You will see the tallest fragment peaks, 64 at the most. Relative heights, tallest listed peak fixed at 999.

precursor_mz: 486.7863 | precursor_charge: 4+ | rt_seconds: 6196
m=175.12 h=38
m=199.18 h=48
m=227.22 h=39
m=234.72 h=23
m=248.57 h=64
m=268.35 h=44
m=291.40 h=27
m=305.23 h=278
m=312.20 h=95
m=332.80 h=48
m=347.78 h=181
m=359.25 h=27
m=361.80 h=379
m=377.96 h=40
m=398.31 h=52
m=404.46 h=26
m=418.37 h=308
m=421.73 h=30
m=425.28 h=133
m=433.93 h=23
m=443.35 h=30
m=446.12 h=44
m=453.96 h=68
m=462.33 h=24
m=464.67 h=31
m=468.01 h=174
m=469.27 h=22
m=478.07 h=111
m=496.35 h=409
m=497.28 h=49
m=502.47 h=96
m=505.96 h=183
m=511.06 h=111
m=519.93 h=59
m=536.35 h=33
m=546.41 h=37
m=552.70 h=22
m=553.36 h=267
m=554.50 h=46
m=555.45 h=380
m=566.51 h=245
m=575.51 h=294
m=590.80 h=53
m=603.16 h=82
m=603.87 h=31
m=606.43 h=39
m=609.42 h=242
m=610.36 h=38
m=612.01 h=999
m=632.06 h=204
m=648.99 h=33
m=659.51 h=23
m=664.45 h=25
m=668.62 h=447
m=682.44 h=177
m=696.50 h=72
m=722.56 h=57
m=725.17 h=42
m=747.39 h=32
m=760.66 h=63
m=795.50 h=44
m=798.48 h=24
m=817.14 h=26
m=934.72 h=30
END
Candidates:
1. (tmt)-EHLILVSQLEQLHR	secure
Chemical formula: C84[13C]4H147N24[15N]O24 | Calculated mass: 1943.1155 Da | Mass error: +0.3 ppm | Protein: Gamma-tubulin complex component 2 (TUBGCP2, Q9BSJ2) | Protein positions: 302-315 | Taxon: Homo sapiens | Neutral mass: 1943.116 Da
Peaks accounted for:
175.12 y1
312.20 y2
425.28 y3
553.36 y4
682.44 y5
795.50 y6
398.31 y6^2
462.33 y7^2
505.96 y8^2
555.45 y9^2
612.01 y10^2
668.62 y11^2
725.17 y12^2
359.25 b1
496.35 b2
609.42 b3
305.23 b3^2
722.56 b4
361.80 b4^2
418.37 b5^2
934.72 b6
468.01 b6^2
575.51 b8^2
632.06 b9^2
696.50 b10^2
760.66 b11^2
817.14 b12^2
536.35 y4-NH3
664.45 y5-H2O
502.47 b7-H2O^2
566.51 b8-H2O^2
497.28 b2 iso1
554.50 y4 iso1
610.36 b3 iso1

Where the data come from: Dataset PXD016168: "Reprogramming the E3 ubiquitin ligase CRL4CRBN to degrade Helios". Species of origin: Homo sapiens. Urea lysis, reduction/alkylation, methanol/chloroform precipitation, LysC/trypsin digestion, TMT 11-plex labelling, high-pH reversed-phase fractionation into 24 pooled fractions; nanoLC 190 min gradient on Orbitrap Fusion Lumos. Recorded for this sample: run type: fraction series; strain: Jurkat; material: cells; health: T-cell acute lymphoblastic leukemia cell line; time: 4 hours; tmt channels: vehicle (DMSO) x3, ALV1 1 µM, ALV2 1 µM; fraction: 16. The protease here was trypsin. Instrument: Orbitrap Fusion Lumos, CID. Fragment masses are of low resolution, good to about 0.5 m/z.